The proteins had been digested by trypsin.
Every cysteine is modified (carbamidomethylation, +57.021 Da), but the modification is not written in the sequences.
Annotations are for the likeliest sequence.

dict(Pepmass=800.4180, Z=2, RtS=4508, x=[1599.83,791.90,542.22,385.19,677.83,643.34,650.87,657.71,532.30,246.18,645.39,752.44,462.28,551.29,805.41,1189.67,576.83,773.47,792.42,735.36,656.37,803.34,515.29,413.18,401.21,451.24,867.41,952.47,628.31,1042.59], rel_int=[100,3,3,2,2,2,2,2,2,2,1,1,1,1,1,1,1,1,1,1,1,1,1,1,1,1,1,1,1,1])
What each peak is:
- 791.90: p-NH3++
- 542.22: b5+
- 677.83: b13++
- 650.87: y12++
- 532.30: y5+
- 246.18: y2+
- 773.47: y7+
- 413.18: b4+
Peptide call: [-17.0265]-QGMLEGLDKLANTVK
Reliability: high, 90%
Other contenders: n/a
Modifications: cyclisation to pyroglutamate on the N-terminus | Calculated mass: 1598.8338 Da | Share of listed intensity explained: 11% | Backbone bonds with an ion: 6 of 14 | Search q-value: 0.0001 | Observed mass: 1598.821 Da | Residues the ladder does not order: Q1-M3, G6-D8, K9-L10, A11-T13, V14-K15